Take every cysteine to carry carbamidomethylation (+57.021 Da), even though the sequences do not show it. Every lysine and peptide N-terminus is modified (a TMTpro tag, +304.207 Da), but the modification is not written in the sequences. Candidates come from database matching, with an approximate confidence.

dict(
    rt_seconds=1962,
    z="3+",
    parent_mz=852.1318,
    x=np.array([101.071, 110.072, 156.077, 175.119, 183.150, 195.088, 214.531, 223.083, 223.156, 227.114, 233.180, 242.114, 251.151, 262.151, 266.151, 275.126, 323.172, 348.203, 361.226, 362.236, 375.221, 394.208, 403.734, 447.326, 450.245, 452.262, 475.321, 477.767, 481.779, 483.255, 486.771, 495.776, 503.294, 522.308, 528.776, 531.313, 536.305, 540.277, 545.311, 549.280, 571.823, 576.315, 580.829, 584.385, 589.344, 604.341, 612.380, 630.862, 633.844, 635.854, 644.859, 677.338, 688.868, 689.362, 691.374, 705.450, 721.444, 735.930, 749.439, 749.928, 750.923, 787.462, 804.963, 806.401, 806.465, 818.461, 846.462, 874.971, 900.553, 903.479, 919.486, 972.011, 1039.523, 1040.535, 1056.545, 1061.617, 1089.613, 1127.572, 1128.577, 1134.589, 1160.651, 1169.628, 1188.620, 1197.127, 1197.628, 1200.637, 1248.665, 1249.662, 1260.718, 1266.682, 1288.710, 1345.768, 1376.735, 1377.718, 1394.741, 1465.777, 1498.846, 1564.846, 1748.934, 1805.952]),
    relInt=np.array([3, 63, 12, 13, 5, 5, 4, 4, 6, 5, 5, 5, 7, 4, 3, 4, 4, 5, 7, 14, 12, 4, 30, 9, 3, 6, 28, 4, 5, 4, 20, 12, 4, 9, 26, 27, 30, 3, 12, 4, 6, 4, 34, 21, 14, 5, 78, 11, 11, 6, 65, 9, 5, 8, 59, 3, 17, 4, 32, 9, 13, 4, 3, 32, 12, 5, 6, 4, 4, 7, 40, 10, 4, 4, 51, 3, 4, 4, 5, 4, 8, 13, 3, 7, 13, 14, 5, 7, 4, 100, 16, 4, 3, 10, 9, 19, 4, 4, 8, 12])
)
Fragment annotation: 101.071 is imm Q, 110.072 is imm H, 175.119 is y(1), 195.088 is internal HG, 223.156 is internal IH-CO, 242.114 is internal GPS, 251.151 is internal IH, 262.151 is y(2), 275.126 is internal HH, 348.203 is internal PIH, 362.236 is b(1), 375.221 is b(4)++, 403.734 is b(5)++, 447.326 is a(2), 452.262 is b(6)++, 475.321 is b(2), 483.255 is internal PSVAQ, 486.771 is b(7)-H2O++, 495.776 is b(7)++, 503.294 is y(4), 528.776 is y(9)++, 536.305 is b(8)-H2O++, 545.311 is b(8)++, 571.823 is b(9)-H2O++, 576.315 is y(10)-H2O++, 580.829 is b(9)++, 584.385 is a(3), 604.341 is y(5), 612.380 is b(3), 633.844 is y(11)++, 635.854 is b(10)-H2O++, 644.859 is b(10)++, 688.868 is y(12)-H2O++, 689.362 is y(12)-NH3++, 691.374 is y(6), 721.444 is a(4), 749.439 is b(4), 749.928 is b(12)++, 806.401 is y(7), 806.465 is b(5), 818.461 is b(13)++, 846.462 is prec-NH3+++, 874.971 is y(16)++, 903.479 is y(17)++, 919.486 is y(8), 972.011 is y(18)++, 1039.523 is y(9)-NH3, 1040.535 is y(19)++, 1056.545 is y(9), 1061.617 is a(8), 1089.613 is b(8), 1160.651 is b(9), 1169.628 is y(10), 1248.665 is y(11)-H2O, 1249.662 is y(11)-NH3, 1260.718 is a(10), 1266.682 is y(11), 1288.710 is b(10), 1376.735 is y(12)-H2O, 1377.718 is y(12)-NH3, 1394.741 is y(12), 1465.777 is y(13), 1498.846 is b(12), 1564.846 is y(14), 1748.934 is y(16), 1805.952 is y(17)
Top hit: GIHHGPSVAQPIHLDSTQLSR
Match confidence: 99%
Also possible: none found
PTMs: only the fixed ones | Monoisotopic mass: 2553.3737 Da | Mass error: -0.0 ppm | Explained intensity: 83% | Cleavages seen: 19 of 20 | Protein match: Kinetochore protein Spc24 (SPC24, Q8NBT2) | Location: 162-182 | Measured neutral mass: 2553.374 Da

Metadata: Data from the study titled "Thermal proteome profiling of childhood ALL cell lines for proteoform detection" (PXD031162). The analysed material came from Homo sapiens. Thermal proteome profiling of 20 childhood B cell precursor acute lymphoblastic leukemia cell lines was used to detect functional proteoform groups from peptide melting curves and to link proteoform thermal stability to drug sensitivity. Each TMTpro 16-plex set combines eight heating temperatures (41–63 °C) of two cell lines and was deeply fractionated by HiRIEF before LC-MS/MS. Experimental condition: material: cells; health: childhood B cell precursor acute lymphoblastic leukemia; extract: soluble protein after heat treatment; fraction: 55. The protease used was trypsin. The spectra come from Q Exactive HF, and fragmentation was by HCD.